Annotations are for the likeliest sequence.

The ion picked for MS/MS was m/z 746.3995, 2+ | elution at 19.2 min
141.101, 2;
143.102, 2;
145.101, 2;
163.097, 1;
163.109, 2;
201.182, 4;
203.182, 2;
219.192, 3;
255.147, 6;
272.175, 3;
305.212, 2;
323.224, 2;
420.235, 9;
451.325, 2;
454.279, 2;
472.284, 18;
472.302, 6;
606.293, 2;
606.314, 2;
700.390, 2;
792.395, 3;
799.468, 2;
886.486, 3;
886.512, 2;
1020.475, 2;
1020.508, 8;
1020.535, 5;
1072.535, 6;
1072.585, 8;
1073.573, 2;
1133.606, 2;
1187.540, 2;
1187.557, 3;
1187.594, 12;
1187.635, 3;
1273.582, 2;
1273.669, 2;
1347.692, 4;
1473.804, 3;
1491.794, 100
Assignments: 272.175 y(2) +PR; 472.284 y(4) +LS; 700.390 y(6) +LD; 799.468 y(7) +V; 886.512 y(8) +S; 1072.535 y(10) +GE; 420.235 b(1) +(itraq8)-D; 606.293 b(3) +GE; 792.395 b(5) +SV; 1020.508 b(7) +LD; 1133.606 b(8) +L; 255.147 y(2)-NH3; 454.279 y(4)-H2O; 305.212 tag ion
Proposed peptide: (itraq8)-DGESVLDLSPR
Confidence: confident
Chemical formula: C56[13C]7H106N17[15N]O23; Precursor error: -2.6 ppm; Share of listed intensity explained: 26%

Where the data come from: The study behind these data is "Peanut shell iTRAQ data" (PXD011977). Sample organism: Arachis hypogaea. Sample conditions: run type: fraction series; material: shell; extract: high-pH reversed-phase peptide fraction; itraq channels: mixed treatment conditions. Digest: trypsin. Which instrument? TripleTOF 5600.